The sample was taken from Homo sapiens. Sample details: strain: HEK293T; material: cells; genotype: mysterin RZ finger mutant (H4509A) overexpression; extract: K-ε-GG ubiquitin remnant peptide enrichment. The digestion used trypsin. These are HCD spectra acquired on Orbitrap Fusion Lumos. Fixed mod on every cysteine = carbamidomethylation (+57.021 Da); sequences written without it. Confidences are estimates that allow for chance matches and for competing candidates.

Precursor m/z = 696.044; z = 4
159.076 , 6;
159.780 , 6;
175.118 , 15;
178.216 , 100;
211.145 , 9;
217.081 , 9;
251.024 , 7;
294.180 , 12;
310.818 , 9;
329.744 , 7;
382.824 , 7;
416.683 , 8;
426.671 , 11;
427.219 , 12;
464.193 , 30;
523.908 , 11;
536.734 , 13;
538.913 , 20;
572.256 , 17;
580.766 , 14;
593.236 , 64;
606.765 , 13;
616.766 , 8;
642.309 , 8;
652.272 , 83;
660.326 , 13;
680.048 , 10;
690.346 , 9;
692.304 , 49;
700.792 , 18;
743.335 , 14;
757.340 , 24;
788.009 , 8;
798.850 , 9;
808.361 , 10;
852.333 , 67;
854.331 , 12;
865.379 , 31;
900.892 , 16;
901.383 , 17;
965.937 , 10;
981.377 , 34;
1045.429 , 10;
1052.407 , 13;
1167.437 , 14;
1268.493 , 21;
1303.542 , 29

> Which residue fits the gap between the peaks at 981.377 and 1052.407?
The separation is 71.030, consistent with alanine (A) at residue mass 71.037.

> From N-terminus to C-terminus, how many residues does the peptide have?
22 amino acid residues.

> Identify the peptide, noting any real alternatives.
K[GG]CLSTHACACPLTDAECVECER
Match probability: 99%

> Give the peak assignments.
652.27 b10 2+ | 852.33 y6 | 593.24 y4 | 692.30 y5 | 981.38 y7 | 865.38 b14 2+ | 464.19 y3 | 1303.54 b10 | 757.34 b12 2+ | 1268.49 y10 | 538.91 b13 3+ | 700.79 b11 2+ | 572.26 b9 2+ | 900.89 b15 2+ | 175.12 y1 | 1167.44 y9 | 536.73 b8 2+ | 1052.41 y8 | 427.22 int. PLTD | 426.67 y6 2+ | 1045.43 b17 2+ | 217.08 int. TD | 211.15 int. PL | 798.85 b13-H2O 2+

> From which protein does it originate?
Zinc finger protein 330 (ZNF330, Q9Y3S2), residues 113 to 134.

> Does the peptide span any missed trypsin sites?
None were missed.

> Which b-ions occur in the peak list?
b8, b9, b10, b11, b12, b13, b14, b15 and b17.

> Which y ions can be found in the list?
y1, y3, y4, y5, y6, y7, y8, y9 and y10.